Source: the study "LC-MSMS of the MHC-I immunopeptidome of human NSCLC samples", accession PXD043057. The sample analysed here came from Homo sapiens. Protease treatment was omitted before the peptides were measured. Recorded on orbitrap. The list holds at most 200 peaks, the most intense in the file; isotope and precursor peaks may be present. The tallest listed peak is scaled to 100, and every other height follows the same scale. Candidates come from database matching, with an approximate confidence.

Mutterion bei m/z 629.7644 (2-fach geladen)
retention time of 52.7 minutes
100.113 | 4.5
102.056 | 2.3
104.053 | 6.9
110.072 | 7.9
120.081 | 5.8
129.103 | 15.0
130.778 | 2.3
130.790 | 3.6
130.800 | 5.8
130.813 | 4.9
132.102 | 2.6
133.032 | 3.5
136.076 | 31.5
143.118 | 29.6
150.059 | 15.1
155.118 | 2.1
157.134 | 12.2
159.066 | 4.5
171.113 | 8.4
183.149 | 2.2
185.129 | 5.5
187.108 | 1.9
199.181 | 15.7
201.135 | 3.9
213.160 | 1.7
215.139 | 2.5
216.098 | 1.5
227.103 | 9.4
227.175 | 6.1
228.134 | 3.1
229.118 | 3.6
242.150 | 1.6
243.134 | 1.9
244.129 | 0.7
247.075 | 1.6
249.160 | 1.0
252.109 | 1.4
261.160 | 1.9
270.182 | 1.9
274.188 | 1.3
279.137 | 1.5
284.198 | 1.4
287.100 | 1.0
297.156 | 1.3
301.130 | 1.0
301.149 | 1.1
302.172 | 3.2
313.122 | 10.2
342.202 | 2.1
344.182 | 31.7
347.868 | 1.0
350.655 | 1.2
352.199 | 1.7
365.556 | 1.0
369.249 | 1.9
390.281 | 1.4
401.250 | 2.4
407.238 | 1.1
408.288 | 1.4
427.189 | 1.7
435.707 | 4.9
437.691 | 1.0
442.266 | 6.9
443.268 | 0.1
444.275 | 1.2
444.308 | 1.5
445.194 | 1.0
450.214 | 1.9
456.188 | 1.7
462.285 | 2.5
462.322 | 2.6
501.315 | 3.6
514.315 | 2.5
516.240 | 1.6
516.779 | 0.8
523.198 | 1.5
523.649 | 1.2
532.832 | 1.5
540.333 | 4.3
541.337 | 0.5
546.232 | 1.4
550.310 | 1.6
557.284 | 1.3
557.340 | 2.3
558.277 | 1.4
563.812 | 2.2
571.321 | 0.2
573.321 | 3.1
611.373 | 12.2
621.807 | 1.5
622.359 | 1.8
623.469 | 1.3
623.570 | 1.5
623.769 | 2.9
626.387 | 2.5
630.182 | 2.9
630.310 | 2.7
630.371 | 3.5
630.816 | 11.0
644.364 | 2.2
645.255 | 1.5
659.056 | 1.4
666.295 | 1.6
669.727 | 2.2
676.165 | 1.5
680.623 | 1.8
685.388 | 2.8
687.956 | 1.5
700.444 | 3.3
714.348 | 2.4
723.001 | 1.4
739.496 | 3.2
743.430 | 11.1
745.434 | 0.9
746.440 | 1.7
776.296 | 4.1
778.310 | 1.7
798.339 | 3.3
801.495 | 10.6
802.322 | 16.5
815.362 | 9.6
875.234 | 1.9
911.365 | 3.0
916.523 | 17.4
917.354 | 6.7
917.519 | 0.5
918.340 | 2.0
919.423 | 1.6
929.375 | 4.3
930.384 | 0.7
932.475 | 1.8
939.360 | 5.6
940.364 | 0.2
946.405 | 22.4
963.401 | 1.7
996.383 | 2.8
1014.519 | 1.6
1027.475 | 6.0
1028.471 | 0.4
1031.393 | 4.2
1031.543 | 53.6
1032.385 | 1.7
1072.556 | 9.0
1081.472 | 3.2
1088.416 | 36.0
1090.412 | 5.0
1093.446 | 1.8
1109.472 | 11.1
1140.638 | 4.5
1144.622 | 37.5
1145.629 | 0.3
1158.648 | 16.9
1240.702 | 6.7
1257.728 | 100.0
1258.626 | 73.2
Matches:
1. GLGNDSRDMYM [confident, 99%]
Monoisotopic mass: 1257.5118 Da
Mass error: +1.9 ppm
Matched intensity: 24%
Cleavages seen: 7 of 10
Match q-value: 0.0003
Source protein: U1 small nuclear ribonucleoprotein 70 kDa (SNRNP70, P08621)
Species: Homo sapiens
Order taken from the database: G1-L2, S6-D8
Fragment annotation: y1+ +M at 150.06 | y2+ +Y at 313.12 | y6+ at 802.32 | y7+ +D at 917.35 | y8+ +N at 1031.39 | y9+ +G at 1088.42 | b2+ +GL at 171.11 | b3+ +G at 228.13 | b8+ at 815.36 | b9+ +M at 946.41 | b10+ +Y at 1109.47 | b8-NH3+ at 798.34 | b9-NH3+ at 929.38 | b10-H2O++ at 546.23 | a2+ at 143.12 | a10+ at 1081.47 | internal GND at 287.10 | Imm-M at 104.05 | Imm-Y at 136.08 | b9-NH3+ isotope at 930.38